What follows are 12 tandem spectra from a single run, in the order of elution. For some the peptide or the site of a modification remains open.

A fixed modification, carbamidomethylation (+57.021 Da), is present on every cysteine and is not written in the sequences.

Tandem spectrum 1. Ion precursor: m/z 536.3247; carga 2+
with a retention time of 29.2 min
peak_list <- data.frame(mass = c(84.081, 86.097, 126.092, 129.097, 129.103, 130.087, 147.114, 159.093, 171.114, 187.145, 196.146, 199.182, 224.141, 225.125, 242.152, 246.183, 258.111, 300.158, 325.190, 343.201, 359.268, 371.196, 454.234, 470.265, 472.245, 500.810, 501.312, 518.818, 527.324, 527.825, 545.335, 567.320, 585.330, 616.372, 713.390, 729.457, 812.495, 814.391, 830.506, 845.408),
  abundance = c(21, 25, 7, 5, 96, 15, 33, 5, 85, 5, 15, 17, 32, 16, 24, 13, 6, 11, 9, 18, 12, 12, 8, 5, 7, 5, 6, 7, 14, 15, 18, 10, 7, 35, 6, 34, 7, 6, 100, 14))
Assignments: y1 (147.114), y2 (246.183), y3 (359.268), y5 (545.335), y6 (616.372), y7 (729.457), y8 (830.506), b2 (242.152), b3 (343.201), b5 (527.324), b7 (713.390), y1-18 (129.103), y1-17 (130.087), y8-18 (812.495), b2-18 (224.141), b2-17 (225.125), b3-18 (325.190), b6-17 (567.320), internal AGE (258.111), internal GEL (300.158), internal LAGE (371.196), immonium K-17 (84.081), immonium L/I (86.097)
Candidate sequences:
1) [Acetyl]-AKTLAGELVK (favoured, 80%)
2) AK[Acetyl]TLAGELVK (outside chance, 10%)
Precursor neutral mass: 1070.635 Da

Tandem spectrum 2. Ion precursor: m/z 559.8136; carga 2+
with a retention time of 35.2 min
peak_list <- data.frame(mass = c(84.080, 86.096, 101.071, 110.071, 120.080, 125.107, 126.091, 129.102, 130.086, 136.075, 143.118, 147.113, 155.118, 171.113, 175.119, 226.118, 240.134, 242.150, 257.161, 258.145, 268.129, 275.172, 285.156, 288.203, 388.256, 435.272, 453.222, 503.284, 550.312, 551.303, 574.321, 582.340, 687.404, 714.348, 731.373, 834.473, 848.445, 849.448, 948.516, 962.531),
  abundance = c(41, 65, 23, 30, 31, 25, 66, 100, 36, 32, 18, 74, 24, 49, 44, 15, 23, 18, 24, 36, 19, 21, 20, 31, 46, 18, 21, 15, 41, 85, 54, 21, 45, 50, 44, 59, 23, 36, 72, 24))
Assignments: y1 (147.113), y2 (275.172), y3 (388.256), y4 (503.284), y5 (574.321), y6 (687.404), y7 (834.473), y8 (948.516), b1 (171.113), b2 (285.156), b6 (731.373), y1-18 (129.102), y1-17 (130.086), y2-17 (258.145), b2-17 (268.129), b6-17 (714.348), a1 (143.118), a2 (257.161), p-17^2 (551.303), internal LQ (242.150), immonium K-17 (84.080), immonium L/I (86.096), immonium Q (101.071), immonium F (120.080)
Candidate sequences:
1) [Acetyl]-KNFLADLQK (probable, 90%)
Modified residues: acetylation on the N-terminus
Bond coverage: 8 of 8
Precursor neutral mass: 1117.613 Da
Residues whose order the peaks leave open: none

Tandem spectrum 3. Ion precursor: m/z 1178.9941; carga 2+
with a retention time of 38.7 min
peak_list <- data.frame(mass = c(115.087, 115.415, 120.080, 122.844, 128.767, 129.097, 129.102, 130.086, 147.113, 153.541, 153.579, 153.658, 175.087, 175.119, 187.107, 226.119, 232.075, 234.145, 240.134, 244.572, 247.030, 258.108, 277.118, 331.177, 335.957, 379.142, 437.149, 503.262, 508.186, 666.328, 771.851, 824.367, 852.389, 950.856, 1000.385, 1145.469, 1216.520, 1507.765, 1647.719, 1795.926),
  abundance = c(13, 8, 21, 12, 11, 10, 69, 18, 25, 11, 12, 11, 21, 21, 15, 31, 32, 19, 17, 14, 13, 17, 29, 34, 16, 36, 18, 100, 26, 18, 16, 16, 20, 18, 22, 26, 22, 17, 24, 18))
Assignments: y1 (147.113), y4 (503.262), y5 (666.328), y7 (852.389), y14 (1647.719), y14^2 (824.367), b2 (232.075), b3 (379.142), b4 (508.186), y1-18 (129.102), y1-17 (130.086), y2-18 (331.177), internal GAE (258.108), internal CFE (437.149), immonium F (120.080)
Candidate sequences:
1) ACFEMAGAEICQHDAYPGW[Oxidation]K (outside chance, 20%)
2) ACFEMAGAEICQHDAYP[Oxidation]GWK (outside chance, 20%)
Precursor neutral mass: 2355.974 Da

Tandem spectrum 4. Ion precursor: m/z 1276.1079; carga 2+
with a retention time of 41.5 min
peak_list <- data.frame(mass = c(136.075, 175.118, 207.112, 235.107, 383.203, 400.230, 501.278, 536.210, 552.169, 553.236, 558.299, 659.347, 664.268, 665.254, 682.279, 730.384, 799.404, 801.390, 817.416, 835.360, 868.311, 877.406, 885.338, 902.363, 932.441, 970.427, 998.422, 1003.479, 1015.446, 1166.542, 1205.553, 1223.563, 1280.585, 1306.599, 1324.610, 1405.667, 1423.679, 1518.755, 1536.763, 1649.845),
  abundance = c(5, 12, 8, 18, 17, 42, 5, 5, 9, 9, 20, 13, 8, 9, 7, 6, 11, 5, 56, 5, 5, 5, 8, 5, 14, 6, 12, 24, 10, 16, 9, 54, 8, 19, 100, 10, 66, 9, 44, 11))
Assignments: y1 (175.118), y3 (400.230), y4 (501.278), y5 (558.299), y6 (659.347), y7 (730.384), y8 (817.416), y9 (932.441), y10 (1003.479), y11 (1166.542), y12 (1223.563), y13 (1324.610), y14 (1423.679), y15 (1536.763), y16 (1649.845), b2 (235.107), b8 (902.363), b9 (1015.446), y3-17 (383.203), y8-18 (799.404), y12-18 (1205.553), y13-18 (1306.599), y14-18 (1405.667), y15-18 (1518.755), b8-17 (885.338), b9-17 (998.422), a2 (207.112), immonium Y (136.075)
Candidate sequences:
1) YAVEN[Ammonia-loss]NNNLLVTGYADSATGTPQR (outside chance, 20%)
2) YAVENN[Ammonia-loss]NNLLVTGYADSATGTPQR (outside chance, 20%)
3) YAVENNN[Ammonia-loss]NLLVTGYADSATGTPQR (outside chance, 20%)
4) YAVENNNN[Ammonia-loss]LLVTGYADSATGTPQR (outside chance, 20%)
Precursor neutral mass: 2550.201 Da

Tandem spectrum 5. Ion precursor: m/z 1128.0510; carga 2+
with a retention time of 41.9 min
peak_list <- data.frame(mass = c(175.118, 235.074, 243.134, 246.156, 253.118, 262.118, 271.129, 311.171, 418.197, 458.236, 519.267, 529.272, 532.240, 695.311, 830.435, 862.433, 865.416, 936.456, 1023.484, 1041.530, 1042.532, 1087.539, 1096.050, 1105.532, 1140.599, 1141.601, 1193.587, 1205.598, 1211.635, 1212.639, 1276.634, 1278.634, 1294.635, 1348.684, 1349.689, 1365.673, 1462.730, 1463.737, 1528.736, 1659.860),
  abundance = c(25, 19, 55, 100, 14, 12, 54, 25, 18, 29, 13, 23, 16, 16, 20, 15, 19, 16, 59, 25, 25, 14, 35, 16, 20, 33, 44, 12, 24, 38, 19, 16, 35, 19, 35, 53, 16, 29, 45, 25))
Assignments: nothing assigned
Candidate sequences: unidentified
Precursor neutral mass: 2254.087 Da

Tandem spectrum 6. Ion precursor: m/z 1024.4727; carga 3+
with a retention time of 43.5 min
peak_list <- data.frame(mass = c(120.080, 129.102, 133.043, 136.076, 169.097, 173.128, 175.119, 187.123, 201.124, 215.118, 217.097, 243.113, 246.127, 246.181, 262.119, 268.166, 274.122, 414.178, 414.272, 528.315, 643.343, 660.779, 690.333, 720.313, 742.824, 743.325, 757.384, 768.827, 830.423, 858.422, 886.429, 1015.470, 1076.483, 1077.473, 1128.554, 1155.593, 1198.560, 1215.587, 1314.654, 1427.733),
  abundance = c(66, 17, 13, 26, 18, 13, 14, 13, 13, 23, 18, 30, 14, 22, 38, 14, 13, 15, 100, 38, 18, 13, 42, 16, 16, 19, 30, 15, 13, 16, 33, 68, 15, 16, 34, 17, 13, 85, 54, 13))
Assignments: y2 (246.181), y4 (414.272), y5 (528.315), y6 (643.343), y7 (757.384), y8 (886.429), y9 (1015.470), y10 (1128.554), y11 (1215.587), y12 (1314.654), y13 (1427.733), b2 (262.119), b6 (690.333), b8 (858.422), b9 (1076.483), b12^2 (742.824), y1-18 (129.102), y11-17 (1198.560), b11-17^2 (660.779), a8 (830.423), internal PA (169.097), internal SL-28 (173.128), internal SL (201.124), internal CI-28 (246.127), internal PAV (268.166), internal CI (274.122), immonium F (120.080), immonium C(cam) (133.043), b12^2 isotope (743.325)
Candidate sequences:
1) FNTNGRPAW[Dioxidation]M[Oxidation]NFCIVSLEENDNPAVK (probable, 90%)
Modified residues: dioxidation on W9 and oxidation on M10
Bond coverage: 16 of 25
Precursor neutral mass: 3070.396 Da
Residues whose order the peaks leave open: F1-N2, T3-R6, P7-A8, M10-F12, P23-A24, V25-K26

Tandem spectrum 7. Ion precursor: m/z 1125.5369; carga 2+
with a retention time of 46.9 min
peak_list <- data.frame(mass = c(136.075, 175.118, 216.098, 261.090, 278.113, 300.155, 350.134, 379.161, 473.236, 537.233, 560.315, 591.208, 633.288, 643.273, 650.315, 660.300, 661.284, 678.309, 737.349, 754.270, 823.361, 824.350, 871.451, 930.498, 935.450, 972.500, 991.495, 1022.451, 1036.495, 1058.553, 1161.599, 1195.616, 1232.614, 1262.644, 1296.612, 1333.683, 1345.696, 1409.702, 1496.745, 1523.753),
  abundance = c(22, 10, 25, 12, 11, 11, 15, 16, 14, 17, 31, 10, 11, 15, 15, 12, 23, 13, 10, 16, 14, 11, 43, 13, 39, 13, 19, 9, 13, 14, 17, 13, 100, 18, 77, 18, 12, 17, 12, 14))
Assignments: y5 (537.233), y6 (650.315), y7 (737.349), y9 (935.450), y10 (1036.495), y12 (1296.612), y13 (1409.702), b2 (216.098), b3 (379.161), b6 (678.309), y5-64 (473.236), y6-17 (633.288), y9-64 (871.451), y10-64 (972.500), y12-64 (1232.614), y13-64 (1345.696), b6-18 (660.300), b6-17 (661.284), b7-18 (823.361), b7-17 (824.350), internal NY (278.113), internal EGL (300.155), internal YEG (350.134), immonium Y (136.075)
Candidate sequences:
1) TNYEGLYIP[Oxidation]FTPTSIM[Oxidation]DGAK (favoured, 75%)
Precursor neutral mass: 2249.059 Da

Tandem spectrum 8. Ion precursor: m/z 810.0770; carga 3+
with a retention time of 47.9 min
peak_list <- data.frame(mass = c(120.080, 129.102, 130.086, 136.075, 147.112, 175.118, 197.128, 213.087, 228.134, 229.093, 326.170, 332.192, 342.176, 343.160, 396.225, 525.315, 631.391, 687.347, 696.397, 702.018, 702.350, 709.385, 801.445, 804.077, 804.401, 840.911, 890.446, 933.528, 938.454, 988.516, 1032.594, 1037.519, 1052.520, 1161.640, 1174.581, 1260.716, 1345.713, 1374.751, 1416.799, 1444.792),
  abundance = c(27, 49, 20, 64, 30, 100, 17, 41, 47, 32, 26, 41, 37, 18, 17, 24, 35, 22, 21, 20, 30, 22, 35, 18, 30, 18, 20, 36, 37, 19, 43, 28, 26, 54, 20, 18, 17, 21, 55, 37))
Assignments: nothing assigned
Candidate sequences: no reliable match
Precursor neutral mass: 2427.209 Da

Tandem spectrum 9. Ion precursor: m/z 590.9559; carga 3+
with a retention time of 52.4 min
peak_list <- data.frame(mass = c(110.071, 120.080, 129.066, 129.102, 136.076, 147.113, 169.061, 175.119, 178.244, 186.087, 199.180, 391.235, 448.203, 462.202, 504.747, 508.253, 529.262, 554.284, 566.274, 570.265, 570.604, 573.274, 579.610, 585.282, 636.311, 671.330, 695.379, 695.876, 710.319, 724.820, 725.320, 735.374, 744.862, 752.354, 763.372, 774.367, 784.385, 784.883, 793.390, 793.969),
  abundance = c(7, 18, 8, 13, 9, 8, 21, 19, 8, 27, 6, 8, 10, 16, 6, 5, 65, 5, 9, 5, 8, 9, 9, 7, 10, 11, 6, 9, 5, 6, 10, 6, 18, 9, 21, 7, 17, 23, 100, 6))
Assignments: y1 (175.119), y4 (508.253), y5 (636.311), y6 (735.374), y11^2 (671.330), y12^2 (744.862), y13^2 (793.390), y13^3 (529.262), b2 (186.087), y13-18^2 (784.385), y13-17^2 (784.883), b2-17 (169.061), p-17^3 (585.282), internal QGFE (462.202), immonium F (120.080)
Candidate sequences:
1) GQPFVVQELVQGFER, carrying a potassium ion in place of a proton (+37.956 Da) at an undetermined site (probable, 90%)
Precursor neutral mass: 1769.846 Da

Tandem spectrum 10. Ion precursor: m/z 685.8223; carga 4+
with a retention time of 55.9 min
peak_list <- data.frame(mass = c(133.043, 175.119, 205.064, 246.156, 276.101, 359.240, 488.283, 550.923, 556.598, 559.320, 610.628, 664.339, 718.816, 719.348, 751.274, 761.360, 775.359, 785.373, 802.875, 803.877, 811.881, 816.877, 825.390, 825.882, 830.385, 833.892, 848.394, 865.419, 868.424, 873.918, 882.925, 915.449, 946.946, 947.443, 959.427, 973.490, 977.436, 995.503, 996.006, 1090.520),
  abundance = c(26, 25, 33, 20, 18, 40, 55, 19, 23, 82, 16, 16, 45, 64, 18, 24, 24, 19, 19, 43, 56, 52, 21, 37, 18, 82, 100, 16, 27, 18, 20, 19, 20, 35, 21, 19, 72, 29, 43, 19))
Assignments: nothing assigned
Candidate sequences: none found
Precursor neutral mass: 2739.260 Da

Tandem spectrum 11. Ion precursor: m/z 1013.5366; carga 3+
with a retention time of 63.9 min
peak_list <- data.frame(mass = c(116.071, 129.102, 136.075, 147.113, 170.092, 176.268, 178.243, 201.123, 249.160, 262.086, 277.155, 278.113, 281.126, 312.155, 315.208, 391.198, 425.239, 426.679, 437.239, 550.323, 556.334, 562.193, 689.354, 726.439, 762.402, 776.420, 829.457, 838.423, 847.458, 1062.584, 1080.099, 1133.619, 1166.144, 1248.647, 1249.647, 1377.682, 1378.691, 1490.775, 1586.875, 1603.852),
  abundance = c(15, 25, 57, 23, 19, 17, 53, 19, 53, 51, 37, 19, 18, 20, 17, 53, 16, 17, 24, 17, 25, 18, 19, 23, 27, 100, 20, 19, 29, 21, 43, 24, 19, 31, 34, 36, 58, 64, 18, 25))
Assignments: y1 (147.113), y3 (437.239), y4 (550.323), y6 (776.420), y7 (847.458), y9 (1062.584), y10 (1133.619), y11 (1248.647), y12 (1377.682), y12^2 (689.354), y13 (1490.775), y14 (1603.852), y19^2 (1080.099), b2 (277.155), b3 (391.198), y1-18 (129.102), a2 (249.160), internal SL (201.123), internal NM[Oxidation] (262.086), internal YN (278.113), immonium Y (136.075), y11 isotope (1249.647), y12 isotope (1378.691)
Candidate sequences:
1) LYNM[Oxidation]TAGIIESLLLIEDASKAPELFE[Methyl]K (uncertain, 45%)
2) LYNM[Oxidation]TAGIIESLLLLEDASKAPELFE[Methyl]K (uncertain, 45%)
Precursor neutral mass: 3037.588 Da

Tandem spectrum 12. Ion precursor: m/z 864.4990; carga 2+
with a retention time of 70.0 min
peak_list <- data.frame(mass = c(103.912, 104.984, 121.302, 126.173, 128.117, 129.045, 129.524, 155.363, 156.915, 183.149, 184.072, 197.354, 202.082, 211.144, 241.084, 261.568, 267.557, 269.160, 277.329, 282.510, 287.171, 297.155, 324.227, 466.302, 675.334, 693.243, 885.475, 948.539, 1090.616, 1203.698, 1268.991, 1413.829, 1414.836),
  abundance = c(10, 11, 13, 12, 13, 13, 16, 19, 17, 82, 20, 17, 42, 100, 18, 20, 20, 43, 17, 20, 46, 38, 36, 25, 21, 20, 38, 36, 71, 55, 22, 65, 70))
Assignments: y8 (948.539), y10 (1090.616), y11 (1203.698), y13 (1413.829), b3 (202.082), b3-18 (184.072), b4-18 (297.155), internal IPI (324.227), internal PIIAA (466.302), y13 isotope (1414.836)
Candidate sequences:
1) GGSIPIIAAFE[Methyl]EILGVK (outside chance, 20%)
2) GGSIPIIAAFEE[Methyl]ILGVK (outside chance, 20%)
Precursor neutral mass: 1726.983 Da

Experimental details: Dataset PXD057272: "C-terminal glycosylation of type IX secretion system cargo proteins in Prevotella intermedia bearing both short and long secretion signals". This sample is of Prevotella intermedia ATCC 25611 = DSM 20706 origin. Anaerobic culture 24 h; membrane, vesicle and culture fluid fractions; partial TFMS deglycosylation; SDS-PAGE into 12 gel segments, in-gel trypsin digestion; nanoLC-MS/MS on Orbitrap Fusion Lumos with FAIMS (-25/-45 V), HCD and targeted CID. Conditions of this sample: strain: ATCC 25611; medium: brain-heart infusion and tryptic soy broth with hemin, vitamin K and cysteine; time: 24 h growth. Protein cleavage by trypsin. For these measurements the instrument was Orbitrap Fusion Lumos.